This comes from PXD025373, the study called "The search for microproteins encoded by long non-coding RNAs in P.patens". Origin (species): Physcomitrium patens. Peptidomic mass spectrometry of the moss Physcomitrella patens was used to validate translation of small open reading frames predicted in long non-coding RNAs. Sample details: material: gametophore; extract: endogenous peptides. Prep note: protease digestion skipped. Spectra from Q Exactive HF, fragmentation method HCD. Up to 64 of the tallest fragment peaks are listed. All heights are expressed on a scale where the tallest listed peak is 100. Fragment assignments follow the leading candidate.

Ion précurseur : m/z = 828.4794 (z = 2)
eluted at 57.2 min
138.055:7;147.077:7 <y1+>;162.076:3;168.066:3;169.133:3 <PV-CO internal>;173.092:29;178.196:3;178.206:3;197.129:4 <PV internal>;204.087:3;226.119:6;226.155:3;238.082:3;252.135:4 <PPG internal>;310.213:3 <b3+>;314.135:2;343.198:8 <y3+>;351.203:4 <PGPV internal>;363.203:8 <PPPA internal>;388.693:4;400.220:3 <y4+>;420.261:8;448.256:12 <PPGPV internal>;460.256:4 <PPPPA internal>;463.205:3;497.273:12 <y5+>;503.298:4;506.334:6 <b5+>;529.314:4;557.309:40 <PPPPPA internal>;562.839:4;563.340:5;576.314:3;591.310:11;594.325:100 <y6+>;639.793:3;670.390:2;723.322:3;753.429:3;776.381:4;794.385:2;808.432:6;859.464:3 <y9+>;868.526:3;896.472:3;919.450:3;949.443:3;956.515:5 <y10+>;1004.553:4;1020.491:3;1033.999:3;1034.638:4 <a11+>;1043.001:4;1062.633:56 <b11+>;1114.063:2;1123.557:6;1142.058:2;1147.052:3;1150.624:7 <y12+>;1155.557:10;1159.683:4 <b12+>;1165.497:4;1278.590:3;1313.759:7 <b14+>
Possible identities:
* LPVPVPPPPPAPPGPVQ	99%
Modifications: none; Formula: C81H126N18O19; Calculated monoisotopic mass: 1654.9447 Da; Mass error: -0.3 ppm; Share of listed intensity explained: 61%; Bond coverage: 9 of 16; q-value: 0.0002; Protein: Wbp11/ELF5/Saf1 N-terminal domain-containing protein (LOC112280917, A0A2K1KLL8); Residues: 209-225; Organism: Physcomitrium patens
Probable second peptide in the scan: TPDYQTKDTDILAAFRM(ox)TPQPG/3 at m/z 828.07, with y2+ 173.09, b3+ 314.14, y9+ 1020.49, b10+ 1165.50, b11+ 1278.59